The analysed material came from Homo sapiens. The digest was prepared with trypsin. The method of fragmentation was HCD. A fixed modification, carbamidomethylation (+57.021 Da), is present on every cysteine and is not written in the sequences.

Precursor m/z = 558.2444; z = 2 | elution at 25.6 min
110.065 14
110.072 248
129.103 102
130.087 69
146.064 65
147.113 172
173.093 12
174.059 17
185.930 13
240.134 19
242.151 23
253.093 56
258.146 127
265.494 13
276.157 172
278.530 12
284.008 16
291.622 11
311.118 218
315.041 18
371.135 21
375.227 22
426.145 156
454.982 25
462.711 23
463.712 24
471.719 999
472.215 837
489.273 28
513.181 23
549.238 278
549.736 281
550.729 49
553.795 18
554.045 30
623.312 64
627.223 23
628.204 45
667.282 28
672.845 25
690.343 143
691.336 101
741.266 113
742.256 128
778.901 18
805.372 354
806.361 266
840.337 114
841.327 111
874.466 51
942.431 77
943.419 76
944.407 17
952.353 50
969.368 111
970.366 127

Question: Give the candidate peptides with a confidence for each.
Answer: [Acetyl]-MHDSNNVEK
Est. probability: 99%
Not ruled out: none

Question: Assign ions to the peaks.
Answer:
110.072: imm H
129.103: y1-H2O
130.087: y1-NH3
146.064: a1
147.113: y1
174.059: b1
253.093: int HD
258.146: y2-H2O
276.157: y2
311.118: b2
371.135: b6++
375.227: y3
426.145: b3
462.711: y8-H2O++
471.719: y8++
489.273: y4
513.181: b4
549.238: parent-H2O++
549.736: parent-NH3++
627.223: b5
690.343: y6
741.266: b6
805.372: y7
840.337: b7
942.431: y8
952.353: b8-NH3
969.368: b8
970.366: b8 13C

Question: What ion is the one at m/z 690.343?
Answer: m/z 690.343 is y6: the last 6 residues (SNNVEK), charge 1+.

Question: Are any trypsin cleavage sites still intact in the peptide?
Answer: No.